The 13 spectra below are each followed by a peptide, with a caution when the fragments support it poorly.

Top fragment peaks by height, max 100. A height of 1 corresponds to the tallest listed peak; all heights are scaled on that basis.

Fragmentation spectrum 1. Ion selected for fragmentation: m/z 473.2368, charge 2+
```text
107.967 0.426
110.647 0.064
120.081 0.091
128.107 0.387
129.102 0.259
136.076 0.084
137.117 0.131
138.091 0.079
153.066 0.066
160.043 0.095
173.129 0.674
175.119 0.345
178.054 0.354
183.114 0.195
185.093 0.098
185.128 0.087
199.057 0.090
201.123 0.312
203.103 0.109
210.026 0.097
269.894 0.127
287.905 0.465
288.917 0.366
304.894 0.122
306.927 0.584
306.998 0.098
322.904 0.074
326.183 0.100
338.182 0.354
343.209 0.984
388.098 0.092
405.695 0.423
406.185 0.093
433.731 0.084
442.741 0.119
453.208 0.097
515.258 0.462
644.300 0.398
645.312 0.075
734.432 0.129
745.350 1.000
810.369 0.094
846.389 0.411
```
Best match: VTTED(cam)PAR - moderate, 75%
Assigned peaks:
173.129 → a2
175.119 → y1
183.114 → b2-H2O
185.093 → internal TT-H2O
201.123 → b2
203.103 → internal TT
326.183 → y3-NH3
343.209 → y3
515.258 → y4
644.300 → y5
745.350 → y6
846.389 → y7

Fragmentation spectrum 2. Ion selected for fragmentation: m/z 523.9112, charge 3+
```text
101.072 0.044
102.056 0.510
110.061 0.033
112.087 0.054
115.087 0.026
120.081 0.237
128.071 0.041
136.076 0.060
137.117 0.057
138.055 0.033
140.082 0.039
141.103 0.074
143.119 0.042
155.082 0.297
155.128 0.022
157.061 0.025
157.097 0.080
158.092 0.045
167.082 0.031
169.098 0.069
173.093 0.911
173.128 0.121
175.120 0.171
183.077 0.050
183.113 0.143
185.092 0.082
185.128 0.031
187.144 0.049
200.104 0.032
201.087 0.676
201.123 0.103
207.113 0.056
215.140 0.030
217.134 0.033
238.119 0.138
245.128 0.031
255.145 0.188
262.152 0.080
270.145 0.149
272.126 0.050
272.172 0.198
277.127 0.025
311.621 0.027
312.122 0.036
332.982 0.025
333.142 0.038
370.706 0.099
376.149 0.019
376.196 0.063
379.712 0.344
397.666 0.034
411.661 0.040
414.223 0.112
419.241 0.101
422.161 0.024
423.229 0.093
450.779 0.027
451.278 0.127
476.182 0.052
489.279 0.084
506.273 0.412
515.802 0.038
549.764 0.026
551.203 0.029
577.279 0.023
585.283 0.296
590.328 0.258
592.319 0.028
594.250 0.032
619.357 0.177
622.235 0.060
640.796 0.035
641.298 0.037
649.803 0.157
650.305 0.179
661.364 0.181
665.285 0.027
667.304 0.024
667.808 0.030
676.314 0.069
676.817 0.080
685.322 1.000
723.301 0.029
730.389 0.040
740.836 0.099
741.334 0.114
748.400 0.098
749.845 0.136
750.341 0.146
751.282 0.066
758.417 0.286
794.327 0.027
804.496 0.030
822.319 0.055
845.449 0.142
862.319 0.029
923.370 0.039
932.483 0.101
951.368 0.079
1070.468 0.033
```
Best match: unassigned

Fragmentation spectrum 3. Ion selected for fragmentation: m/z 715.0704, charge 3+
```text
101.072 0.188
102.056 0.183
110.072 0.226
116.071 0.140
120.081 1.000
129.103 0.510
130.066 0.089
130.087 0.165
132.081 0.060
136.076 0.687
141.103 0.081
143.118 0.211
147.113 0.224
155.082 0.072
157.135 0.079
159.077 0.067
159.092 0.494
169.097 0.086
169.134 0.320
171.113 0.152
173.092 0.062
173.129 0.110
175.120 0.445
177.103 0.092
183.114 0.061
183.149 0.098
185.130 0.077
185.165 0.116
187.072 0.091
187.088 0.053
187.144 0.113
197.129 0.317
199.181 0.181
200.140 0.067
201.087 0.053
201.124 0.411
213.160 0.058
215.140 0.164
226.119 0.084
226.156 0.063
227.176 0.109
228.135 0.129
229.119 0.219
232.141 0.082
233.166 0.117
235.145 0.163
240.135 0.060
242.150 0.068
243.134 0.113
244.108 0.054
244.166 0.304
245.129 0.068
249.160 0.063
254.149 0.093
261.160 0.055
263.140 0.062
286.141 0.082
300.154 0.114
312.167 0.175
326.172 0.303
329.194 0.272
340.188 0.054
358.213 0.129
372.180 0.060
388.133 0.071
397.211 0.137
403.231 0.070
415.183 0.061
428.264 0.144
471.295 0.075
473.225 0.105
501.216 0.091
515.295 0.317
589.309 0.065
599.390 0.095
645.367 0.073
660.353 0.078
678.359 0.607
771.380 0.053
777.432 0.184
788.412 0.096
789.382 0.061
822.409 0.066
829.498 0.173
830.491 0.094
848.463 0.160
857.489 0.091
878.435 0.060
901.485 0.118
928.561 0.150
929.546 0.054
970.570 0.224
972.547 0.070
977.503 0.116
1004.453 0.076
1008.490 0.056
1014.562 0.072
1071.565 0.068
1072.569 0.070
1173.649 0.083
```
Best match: DLE(me)KPFLLPVEAVYSVPGR - moderate, 70% / DLEK(me)PFLLPVEAVYSVPGR - very low, 10% / D(me)LEKPFLLPVEAVYSVPGR - very low, 5%
The site of the modification is ambiguous.
Assigned peaks for the leading candidate:
102.056 → Imm-E
120.081 → Imm-F
136.076 → Imm-Y
175.120 → y1
201.124 → a2
229.119 → b2
232.141 → y2
254.149 → internal VPG
300.154 → internal VEA
312.167 → y3-NH3
326.172 → internal PVE
329.194 → y3
358.213 → internal PFL
372.180 → b3
397.211 → internal PVEA
428.264 → y4
471.295 → internal PFLL
515.295 → y5
660.353 → y6-H2O
678.359 → y6
777.432 → y7
848.463 → y8
857.489 → b7
970.570 → b8
977.503 → y9
1173.649 → y11

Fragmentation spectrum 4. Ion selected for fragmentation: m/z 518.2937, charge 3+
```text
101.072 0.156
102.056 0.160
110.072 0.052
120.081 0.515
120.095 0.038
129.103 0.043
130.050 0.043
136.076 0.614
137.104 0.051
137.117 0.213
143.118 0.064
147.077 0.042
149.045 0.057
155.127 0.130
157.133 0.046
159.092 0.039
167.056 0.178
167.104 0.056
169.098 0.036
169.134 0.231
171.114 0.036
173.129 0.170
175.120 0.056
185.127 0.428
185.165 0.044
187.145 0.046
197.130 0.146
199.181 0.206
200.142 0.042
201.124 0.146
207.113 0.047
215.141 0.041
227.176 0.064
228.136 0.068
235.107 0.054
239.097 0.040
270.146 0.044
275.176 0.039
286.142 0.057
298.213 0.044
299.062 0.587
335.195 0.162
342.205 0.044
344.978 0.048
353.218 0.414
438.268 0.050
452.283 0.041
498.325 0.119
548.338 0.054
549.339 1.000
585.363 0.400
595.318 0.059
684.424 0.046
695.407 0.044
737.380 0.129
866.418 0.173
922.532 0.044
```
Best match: LLDAVDTYIPVPAR(+10) - moderate, 70%
Assigned peaks:
136.076 → Imm-Y
185.127 → y1
199.181 → a2
227.176 → b2
275.176 → y5++
286.142 → internal DAV
342.205 → b3
353.218 → y3
452.283 → y4
549.339 → y5

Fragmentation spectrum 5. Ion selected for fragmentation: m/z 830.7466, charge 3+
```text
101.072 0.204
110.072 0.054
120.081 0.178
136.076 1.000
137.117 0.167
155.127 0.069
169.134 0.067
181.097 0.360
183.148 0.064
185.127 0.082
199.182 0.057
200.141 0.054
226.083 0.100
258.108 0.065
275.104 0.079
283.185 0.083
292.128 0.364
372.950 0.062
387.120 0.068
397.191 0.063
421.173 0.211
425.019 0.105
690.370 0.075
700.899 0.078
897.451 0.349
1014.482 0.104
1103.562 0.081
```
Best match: YQEYIPVQTGAHADLNPFYQK(+8) - high, 90%
Theoretical neutral mass: 2489.2107 Da
Explained intensity: 73%
Backbone bonds with an ion: 7 of 20
Assigned peaks:
101.072 → Imm-Q
110.072 → Imm-H
120.081 → Imm-F
136.076 → Imm-Y
137.117 → y1-H2O
155.127 → y1
258.108 → internal QE
275.104 → b2-NH3
283.185 → y2
292.128 → b2
421.173 → b3
690.370 → y5
897.451 → y16++
1014.482 → b18-NH3++
1103.562 → y9

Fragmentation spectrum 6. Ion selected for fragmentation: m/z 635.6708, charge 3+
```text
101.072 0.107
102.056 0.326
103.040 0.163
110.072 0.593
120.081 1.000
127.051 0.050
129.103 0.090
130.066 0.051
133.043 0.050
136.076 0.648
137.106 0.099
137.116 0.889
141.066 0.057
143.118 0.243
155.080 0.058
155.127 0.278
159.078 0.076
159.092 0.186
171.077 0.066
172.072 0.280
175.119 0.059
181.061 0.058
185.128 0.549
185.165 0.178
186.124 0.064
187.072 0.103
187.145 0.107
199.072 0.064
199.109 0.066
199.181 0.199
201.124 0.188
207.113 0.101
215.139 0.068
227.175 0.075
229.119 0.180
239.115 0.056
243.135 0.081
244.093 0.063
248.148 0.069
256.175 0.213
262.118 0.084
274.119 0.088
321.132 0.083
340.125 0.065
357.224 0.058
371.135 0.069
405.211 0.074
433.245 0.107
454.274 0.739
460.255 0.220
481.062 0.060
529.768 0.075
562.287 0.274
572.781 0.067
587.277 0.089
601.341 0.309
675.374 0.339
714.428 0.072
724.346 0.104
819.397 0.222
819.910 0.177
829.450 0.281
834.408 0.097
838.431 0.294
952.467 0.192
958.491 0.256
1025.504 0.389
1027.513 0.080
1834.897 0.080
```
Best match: K(+8)DEK(+8)TDTLEDLFPTTK(+8) - very high, 99%
Theoretical neutral mass: 1903.9841 Da
Explained intensity: 36%
Backbone bonds with an ion: 9 of 15
Assigned peaks:
102.056 → Imm-E
120.081 → Imm-F
137.116 → y1-H2O
155.127 → y1
256.175 → y2
357.224 → y3
454.274 → y4
529.768 → b9-H2O++
587.277 → b10-H2O++
601.341 → y5
714.428 → y6
829.450 → y7
834.408 → b7
958.491 → y8

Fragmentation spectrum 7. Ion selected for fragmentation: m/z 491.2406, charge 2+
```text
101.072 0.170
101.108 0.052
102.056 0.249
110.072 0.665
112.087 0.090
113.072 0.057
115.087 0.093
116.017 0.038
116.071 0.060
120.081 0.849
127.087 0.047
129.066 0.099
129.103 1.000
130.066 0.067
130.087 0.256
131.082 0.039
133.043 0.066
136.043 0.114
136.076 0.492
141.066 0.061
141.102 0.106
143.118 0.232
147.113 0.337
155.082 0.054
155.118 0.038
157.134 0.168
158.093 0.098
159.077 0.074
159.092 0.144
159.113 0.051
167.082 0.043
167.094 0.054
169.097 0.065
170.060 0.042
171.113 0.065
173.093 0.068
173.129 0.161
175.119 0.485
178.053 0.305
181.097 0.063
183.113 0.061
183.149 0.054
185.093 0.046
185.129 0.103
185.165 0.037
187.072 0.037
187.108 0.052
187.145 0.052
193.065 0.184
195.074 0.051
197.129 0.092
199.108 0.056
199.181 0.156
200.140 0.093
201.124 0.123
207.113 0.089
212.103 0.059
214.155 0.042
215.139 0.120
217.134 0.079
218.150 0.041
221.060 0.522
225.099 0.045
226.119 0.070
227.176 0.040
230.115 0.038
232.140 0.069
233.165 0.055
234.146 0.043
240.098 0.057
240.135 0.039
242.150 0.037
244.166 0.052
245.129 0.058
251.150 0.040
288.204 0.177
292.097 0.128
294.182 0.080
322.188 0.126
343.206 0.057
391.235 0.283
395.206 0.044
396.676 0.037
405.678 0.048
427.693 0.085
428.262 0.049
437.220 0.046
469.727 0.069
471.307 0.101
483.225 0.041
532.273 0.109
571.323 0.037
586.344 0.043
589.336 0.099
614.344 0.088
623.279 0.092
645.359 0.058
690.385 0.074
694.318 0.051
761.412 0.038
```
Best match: M(diox)GATPTPFK - high, 85%
Theoretical neutral mass: 980.4637 Da
Explained intensity: 34%
Backbone bonds with an ion: 6 of 8
Assigned peaks:
101.108 → Imm-K
120.081 → Imm-F
129.103 → y1-H2O
130.087 → y1-NH3
136.043 → a1
147.113 → y1
193.065 → a2
212.103 → internal GAT-H2O
221.060 → b2
230.115 → internal GAT
292.097 → b3
294.182 → y2
391.235 → y3
571.323 → y5-H2O
589.336 → y5
690.385 → y6

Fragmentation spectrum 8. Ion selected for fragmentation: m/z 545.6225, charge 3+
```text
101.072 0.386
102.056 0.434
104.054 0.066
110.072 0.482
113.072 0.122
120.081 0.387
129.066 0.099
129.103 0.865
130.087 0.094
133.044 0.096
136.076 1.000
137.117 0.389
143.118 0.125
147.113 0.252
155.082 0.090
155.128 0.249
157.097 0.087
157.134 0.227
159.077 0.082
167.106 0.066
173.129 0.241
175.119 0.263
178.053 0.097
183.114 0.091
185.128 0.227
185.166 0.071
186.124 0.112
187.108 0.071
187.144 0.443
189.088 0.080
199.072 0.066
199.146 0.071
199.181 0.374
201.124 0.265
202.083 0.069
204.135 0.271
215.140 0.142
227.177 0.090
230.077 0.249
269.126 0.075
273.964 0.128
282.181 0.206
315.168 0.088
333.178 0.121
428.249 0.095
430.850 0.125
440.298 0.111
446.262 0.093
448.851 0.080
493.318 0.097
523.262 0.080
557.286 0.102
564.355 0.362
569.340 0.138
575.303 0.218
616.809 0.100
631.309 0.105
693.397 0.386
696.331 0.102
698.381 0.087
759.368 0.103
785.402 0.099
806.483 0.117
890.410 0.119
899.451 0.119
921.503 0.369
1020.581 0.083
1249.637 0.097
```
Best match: AGTGVDNVDLEAATR(+10)K(+8) - very high, 99%
Theoretical neutral mass: 1633.8390 Da
Explained intensity: 26%
Backbone bonds with an ion: 9 of 15
Assigned peaks:
101.072 → a2
102.056 → Imm-E
129.066 → b2
137.117 → y1-H2O
155.128 → y1
269.126 → b4-H2O
493.318 → y4
564.355 → y5
616.809 → y11-NH3++
693.397 → y6
696.331 → b8-H2O
806.483 → y7
921.503 → y8
1020.581 → y9
1249.637 → y11

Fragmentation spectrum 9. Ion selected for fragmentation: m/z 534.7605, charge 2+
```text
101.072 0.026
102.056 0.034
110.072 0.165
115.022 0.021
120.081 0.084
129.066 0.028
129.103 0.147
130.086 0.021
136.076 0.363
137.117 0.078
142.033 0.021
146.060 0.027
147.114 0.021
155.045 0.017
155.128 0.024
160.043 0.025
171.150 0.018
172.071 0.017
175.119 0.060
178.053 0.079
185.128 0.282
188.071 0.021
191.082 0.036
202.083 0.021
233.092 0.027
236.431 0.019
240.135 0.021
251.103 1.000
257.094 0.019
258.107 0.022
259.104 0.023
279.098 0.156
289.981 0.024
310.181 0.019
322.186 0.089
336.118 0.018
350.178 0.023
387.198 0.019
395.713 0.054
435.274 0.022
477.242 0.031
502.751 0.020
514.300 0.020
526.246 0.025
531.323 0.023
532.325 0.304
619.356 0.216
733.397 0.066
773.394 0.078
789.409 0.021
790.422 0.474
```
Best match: DYGNSPLHR(+10) - very high, 99%
Theoretical neutral mass: 1067.5024 Da
Explained intensity: 77%
Backbone bonds with an ion: 8 of 8
Assigned peaks:
110.072 → Imm-H
136.076 → Imm-Y
172.071 → internal GN
185.128 → y1
202.083 → internal NS
251.103 → a2
259.104 → internal GNS
279.098 → b2
310.181 → y5++
322.186 → y2
336.118 → b3
387.198 → y7-NH3++
395.713 → y7++
435.274 → y3
477.242 → y8++
526.246 → p-NH3++
532.325 → y4
619.356 → y5
733.397 → y6
773.394 → y7-NH3
790.422 → y7

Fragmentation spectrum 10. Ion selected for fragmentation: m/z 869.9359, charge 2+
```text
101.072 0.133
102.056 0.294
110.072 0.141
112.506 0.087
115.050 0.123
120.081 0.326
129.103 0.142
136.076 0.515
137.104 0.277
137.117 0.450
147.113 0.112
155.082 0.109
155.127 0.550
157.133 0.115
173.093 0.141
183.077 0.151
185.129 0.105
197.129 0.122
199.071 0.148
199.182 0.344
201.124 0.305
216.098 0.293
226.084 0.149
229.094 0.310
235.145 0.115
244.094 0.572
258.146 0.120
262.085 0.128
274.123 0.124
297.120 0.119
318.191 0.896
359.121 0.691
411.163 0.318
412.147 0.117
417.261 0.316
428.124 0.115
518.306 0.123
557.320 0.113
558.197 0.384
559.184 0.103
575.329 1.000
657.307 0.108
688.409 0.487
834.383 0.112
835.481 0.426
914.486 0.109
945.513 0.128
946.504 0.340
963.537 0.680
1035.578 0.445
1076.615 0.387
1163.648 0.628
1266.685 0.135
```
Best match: EAGGNM(ox)SIQFLGTVYK(+8) - very high, 99%
Theoretical neutral mass: 1737.8487 Da
Explained intensity: 68%
Backbone bonds with an ion: 10 of 15
Assigned peaks:
101.072 → Imm-Q
102.056 → a1
115.050 → internal GG
120.081 → Imm-F
136.076 → Imm-Y
137.117 → y1-H2O
155.127 → y1
173.093 → a2
183.077 → b2-H2O
201.124 → internal SI
229.094 → internal GGN
258.146 → internal GTV
262.085 → internal NM(ox)
297.120 → b4-H2O
318.191 → y2
411.163 → b5-H2O
412.147 → b5-NH3
417.261 → y3
518.306 → y4
557.320 → y5-H2O
558.197 → b6-H2O
559.184 → b6-NH3
575.329 → y5
688.409 → y6
835.481 → y7
945.513 → y8-H2O
946.504 → y8-NH3
963.537 → y8
1076.615 → y9
1163.648 → y10

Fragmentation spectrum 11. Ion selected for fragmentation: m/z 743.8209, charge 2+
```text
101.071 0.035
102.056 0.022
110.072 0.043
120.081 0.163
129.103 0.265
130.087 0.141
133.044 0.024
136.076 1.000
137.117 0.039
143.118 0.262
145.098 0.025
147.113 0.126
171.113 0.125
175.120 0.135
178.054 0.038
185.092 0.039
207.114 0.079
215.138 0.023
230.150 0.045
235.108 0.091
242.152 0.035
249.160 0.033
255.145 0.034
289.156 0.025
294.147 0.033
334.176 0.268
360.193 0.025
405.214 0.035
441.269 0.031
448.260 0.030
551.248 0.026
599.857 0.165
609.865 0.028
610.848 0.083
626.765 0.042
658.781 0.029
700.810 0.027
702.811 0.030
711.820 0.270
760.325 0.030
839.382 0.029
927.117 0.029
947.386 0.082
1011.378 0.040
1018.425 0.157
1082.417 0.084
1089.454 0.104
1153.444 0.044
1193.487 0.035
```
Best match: GLYAAFDC(cam)TATM(ox)K + a sodium ion in place of a proton (+21.982 Da) (site open) - high, 90%
Assigned peaks:
120.081 → Imm-F
129.103 → y1-H2O
130.087 → y1-NH3
133.044 → Imm-C(cam)
136.076 → Imm-Y
143.118 → a2
147.113 → y1
171.113 → b2
207.114 → internal YA-CO
230.150 → y2-CH4SO
235.108 → internal YA
294.147 → y2
334.176 → b3
405.214 → b4
711.820 → p-CH4SO++
760.325 → b7
947.386 → y8-CH4SO
1011.378 → y8
1018.425 → y9-CH4SO
1082.417 → y9
1089.454 → y10-CH4SO
1153.444 → y10
1193.487 → b11

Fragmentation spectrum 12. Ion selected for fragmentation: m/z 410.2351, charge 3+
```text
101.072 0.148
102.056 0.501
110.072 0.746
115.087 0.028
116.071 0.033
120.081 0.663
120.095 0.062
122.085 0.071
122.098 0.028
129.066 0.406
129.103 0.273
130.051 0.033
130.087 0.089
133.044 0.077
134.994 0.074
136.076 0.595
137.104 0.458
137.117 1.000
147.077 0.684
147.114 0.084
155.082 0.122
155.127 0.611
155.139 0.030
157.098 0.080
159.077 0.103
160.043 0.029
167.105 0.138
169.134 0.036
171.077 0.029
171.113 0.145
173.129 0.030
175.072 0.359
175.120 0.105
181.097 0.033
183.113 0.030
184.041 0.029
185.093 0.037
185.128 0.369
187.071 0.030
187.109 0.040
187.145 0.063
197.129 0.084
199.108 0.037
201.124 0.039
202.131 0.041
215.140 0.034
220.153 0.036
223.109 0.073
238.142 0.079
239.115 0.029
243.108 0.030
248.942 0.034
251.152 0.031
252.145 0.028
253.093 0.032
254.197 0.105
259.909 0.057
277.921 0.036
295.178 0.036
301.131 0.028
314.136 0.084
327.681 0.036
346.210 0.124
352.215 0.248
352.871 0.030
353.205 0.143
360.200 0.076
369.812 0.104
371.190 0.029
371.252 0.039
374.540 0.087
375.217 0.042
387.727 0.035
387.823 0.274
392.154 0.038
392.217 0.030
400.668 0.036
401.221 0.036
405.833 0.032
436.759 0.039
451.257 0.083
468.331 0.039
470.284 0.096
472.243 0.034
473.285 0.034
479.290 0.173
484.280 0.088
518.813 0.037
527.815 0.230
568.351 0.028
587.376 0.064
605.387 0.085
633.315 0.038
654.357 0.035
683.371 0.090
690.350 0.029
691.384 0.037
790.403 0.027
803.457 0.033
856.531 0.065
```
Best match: SSPTDK(+8)HTLVK(+8) - very high, 99%
Theoretical neutral mass: 1227.6794 Da
Explained intensity: 38%
Backbone bonds with an ion: 8 of 10
Assigned peaks:
110.072 → Imm-H
137.117 → y1-H2O
147.077 → a2
155.127 → y1
175.072 → b2
254.197 → y2
314.136 → internal PTD
352.215 → y9+++
371.252 → y6++
468.331 → y4
470.284 → y8-H2O++
479.290 → y8++
518.813 → y9-H2O++
527.815 → y9++
587.376 → y5-H2O
605.387 → y5
856.531 → y7

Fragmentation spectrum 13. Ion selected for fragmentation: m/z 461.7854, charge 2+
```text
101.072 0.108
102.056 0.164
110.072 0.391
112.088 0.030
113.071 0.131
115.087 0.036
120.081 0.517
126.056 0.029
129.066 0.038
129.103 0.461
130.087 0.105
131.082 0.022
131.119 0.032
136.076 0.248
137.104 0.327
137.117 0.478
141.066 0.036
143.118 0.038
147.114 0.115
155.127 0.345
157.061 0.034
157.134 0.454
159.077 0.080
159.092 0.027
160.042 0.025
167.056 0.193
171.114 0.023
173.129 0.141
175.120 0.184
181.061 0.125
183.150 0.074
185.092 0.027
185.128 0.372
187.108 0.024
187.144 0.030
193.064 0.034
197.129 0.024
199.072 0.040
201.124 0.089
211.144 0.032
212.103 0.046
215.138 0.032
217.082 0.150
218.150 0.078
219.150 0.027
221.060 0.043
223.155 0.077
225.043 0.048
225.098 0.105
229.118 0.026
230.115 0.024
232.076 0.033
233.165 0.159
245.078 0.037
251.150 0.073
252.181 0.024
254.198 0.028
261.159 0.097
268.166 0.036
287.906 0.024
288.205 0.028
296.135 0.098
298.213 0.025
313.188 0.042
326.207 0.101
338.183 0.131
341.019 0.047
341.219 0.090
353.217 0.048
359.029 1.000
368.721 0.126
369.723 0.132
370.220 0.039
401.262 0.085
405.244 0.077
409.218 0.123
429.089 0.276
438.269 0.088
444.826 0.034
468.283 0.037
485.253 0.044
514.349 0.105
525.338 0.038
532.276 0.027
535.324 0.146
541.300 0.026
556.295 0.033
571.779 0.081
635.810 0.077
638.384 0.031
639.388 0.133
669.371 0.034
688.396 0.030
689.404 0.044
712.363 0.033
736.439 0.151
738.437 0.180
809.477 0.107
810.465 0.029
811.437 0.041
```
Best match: LASHIFVK(+8) - very high, 99%
Theoretical neutral mass: 921.5527 Da
Explained intensity: 35%
Backbone bonds with an ion: 7 of 7
Assigned peaks:
110.072 → Imm-H
120.081 → Imm-F
137.117 → y1-H2O
155.127 → y1
157.134 → a2
185.128 → b2
254.198 → y2
296.135 → internal ASH
326.207 → y5++
338.183 → internal SHI
369.723 → y6++
401.262 → y3
405.244 → y7++
409.218 → b4
485.253 → internal SHIF
514.349 → y4
669.371 → b6
738.437 → y6
809.477 → y7

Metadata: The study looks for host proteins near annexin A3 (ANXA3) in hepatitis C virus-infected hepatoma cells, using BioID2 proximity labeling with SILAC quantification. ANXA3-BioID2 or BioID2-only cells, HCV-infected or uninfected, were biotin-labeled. Sample details: organism: Homo sapiens; hepatitis C virus; strain: Huh7.5; material: cell lysate streptavidin pull-down; extract: biotinylated proteins, streptavidin enrichment, in-gel trypsin digest. The proteins underwent trypsin digestion. The spectra come from Q Exactive, and fragmentation was by HCD.